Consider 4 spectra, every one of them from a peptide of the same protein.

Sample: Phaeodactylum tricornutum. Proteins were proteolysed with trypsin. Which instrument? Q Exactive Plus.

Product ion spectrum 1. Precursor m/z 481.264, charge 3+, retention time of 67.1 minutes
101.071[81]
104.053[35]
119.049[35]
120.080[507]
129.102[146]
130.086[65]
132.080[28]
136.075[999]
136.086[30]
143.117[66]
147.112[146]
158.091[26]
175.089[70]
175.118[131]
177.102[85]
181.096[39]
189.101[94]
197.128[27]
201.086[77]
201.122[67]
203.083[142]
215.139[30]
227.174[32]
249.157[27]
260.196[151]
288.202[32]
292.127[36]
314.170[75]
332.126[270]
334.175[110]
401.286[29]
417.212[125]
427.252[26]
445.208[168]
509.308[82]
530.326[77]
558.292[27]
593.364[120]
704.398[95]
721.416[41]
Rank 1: MAEILYQLGYIK [99%]
Interpreted peaks: [(136.075, "immonium Y"), (332.126, "b3+"), (445.208, "b4+"), (260.196, "y2+"), (129.102, "y1-H2O+"), (147.112, "y1+"), (203.083, "b2+"), (417.212, "a4+"), (593.364, "y5+"), (334.175, "int LGY"), (704.398, "y6-NH3+"), (101.071, "immonium Q"), (201.086, "int AE"), (314.170, "int AEI"), (175.089, "a2+"), (130.086, "y1-NH3+"), (721.416, "y6+"), (292.127, "int YQ"), (104.053, "immonium M"), (227.174, "int IL"), (558.292, "b5+"), (427.252, "int AEIL")]

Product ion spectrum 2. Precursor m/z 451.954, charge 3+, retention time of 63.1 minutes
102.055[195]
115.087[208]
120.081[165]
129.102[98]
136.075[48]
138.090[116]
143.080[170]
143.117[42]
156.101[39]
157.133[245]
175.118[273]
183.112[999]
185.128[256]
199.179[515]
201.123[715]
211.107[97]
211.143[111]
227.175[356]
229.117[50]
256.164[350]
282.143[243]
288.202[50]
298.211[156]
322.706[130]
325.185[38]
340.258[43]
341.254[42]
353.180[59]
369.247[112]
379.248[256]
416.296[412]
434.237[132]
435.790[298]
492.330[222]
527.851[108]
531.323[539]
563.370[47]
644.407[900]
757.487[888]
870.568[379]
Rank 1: EVAALLLIDKLR [99%]
Interpreted peaks: [(644.407, "y5+"), (757.487, "y6+"), (201.123, "a2+"), (531.323, "y4+"), (199.179, "int LL-CO"), (416.296, "y3+"), (870.568, "y7+"), (227.175, "int LL"), (256.164, "int AAL"), (435.790, "y7++"), (175.118, "y1+"), (379.248, "y6++"), (185.128, "int AL"), (157.133, "int AL-CO"), (282.143, "b3-H2O+"), (492.330, "y8++"), (115.087, "int AA-CO"), (102.055, "a1+"), (143.080, "int AA"), (298.211, "int ALL"), (322.706, "y5++"), (369.247, "int AALL"), (527.851, "y9++"), (211.107, "b2-H2O+"), (353.180, "b4-H2O+"), (229.117, "b2+"), (288.202, "y2+"), (563.370, "y10++"), (340.258, "int LLL")]

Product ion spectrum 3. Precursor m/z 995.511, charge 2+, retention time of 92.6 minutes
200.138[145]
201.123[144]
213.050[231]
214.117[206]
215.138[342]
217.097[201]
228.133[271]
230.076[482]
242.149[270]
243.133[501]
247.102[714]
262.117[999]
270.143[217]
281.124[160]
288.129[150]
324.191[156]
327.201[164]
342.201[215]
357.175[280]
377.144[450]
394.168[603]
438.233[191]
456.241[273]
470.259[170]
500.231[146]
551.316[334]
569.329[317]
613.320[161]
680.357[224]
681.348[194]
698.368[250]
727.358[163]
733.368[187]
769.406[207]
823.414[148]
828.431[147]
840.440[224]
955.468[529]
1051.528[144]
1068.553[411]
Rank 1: ELVNLEAADILQSTVFNN [99%]
Interpreted peaks: [(262.117, "int FN"), (247.102, "y2+"), (394.168, "y3+"), (955.468, "b9+"), (243.133, "b2+"), (230.076, "y2-NH3+"), (377.144, "y3-NH3+"), (1068.553, "b10+"), (215.138, "a2+"), (551.316, "b5-H2O+"), (569.329, "b5+"), (357.175, "int NLE"), (456.241, "b4+"), (228.133, "int NL"), (242.149, "int LQ"), (698.368, "b6+"), (680.357, "b6-H2O+"), (840.440, "b8+"), (342.201, "b3+"), (769.406, "b7+"), (214.117, "int VN"), (681.348, "b6-NH3+"), (438.233, "b4-H2O+"), (470.259, "int DILQ"), (327.201, "int LVN"), (324.191, "b3-H2O+"), (823.414, "b8-NH3+"), (200.138, "int NL-CO"), (201.123, "int TV"), (1051.528, "b10-NH3+")]

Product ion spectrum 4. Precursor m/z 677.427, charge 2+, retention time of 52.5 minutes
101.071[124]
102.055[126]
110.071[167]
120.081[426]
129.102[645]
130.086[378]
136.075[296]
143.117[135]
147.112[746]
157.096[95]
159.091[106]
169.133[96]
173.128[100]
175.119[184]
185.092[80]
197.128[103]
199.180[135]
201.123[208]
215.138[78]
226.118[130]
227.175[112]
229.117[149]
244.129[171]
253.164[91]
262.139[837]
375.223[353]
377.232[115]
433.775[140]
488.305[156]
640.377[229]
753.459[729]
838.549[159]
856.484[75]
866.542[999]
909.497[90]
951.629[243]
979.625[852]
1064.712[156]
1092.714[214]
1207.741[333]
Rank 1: IREVAALLLIDK [99%]
Interpreted peaks: [(866.542, "b8+"), (979.625, "b9+"), (262.139, "y2+"), (147.112, "y1+"), (753.459, "b7+"), (129.102, "y1-H2O+"), (130.086, "y1-NH3+"), (375.223, "y3+"), (1207.741, "b11+"), (951.629, "a9+"), (640.377, "b6+"), (1092.714, "b10+"), (201.123, "int EV-CO"), (244.129, "y2-H2O+"), (838.549, "a8+"), (1064.712, "a10+"), (488.305, "y4+"), (229.117, "int EV"), (433.775, "b8++"), (199.180, "int LL-CO"), (102.055, "immonium E"), (377.232, "b7++"), (227.175, "int LL"), (253.164, "b2-NH3+")]

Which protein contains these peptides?
Rubisco expression protein (cbbX, A0A6B9XT36).

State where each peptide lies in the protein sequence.
IREVAALLLIDK (38-49), EVAALLLIDKLR (40-51), MAEILYQLGYIK (82-93), ELVNLEAADILQSTVFNN (273-290).

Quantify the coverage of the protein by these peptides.
They account for 44 of the protein's 290 residues (15%).